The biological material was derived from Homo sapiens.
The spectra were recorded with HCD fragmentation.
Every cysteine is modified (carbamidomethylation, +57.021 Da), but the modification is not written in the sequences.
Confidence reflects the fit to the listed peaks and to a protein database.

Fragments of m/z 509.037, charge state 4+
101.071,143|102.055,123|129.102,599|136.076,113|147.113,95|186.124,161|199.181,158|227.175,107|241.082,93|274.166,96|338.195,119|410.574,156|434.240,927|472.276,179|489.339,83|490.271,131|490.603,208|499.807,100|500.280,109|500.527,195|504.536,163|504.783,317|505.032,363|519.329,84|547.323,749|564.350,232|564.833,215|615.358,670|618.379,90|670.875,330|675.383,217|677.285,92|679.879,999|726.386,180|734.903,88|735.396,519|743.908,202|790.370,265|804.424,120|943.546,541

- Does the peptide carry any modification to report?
  No reportable modification.

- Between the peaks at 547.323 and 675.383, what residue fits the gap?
  Delta = 128.060; match: glutamine (Q) (residue mass 128.059).

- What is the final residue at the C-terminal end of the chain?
  Residue: lysine (K).

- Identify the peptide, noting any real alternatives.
  KAAYLQETGKPLDETLKK
Estimated confidence: 0.99

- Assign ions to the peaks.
  immonium Q (101.071), immonium E (102.055), y(1)-H2O (129.102), immonium Y (136.076), y(1) (147.113), internal GK (186.124), b(5)²⁺ (274.166), b(6)²⁺ (338.195), y(11)³⁺ (410.574), b(4) (434.240), y(8)²⁺ (472.276), y(4) (489.339), precursor-H2O⁴⁺ (504.536), precursor-NH3⁴⁺ (504.783), precursor-NH3⁴⁺ iso1 (505.032), a(5) (519.329), b(5) (547.323), y(10)²⁺ (564.833), y(11)²⁺ (615.358), y(5) (618.379), y(12)-H2O²⁺ (670.875), b(6) (675.383), y(12)²⁺ (679.879), y(13)-H2O²⁺ (734.903), y(13)-NH3²⁺ (735.396), y(13)²⁺ (743.908), b(7) (804.424), y(8) (943.546)

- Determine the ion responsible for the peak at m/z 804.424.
  m/z 804.424 is assigned as b(7), that is, the first 7 residues (KAAYLQE), charge 1+.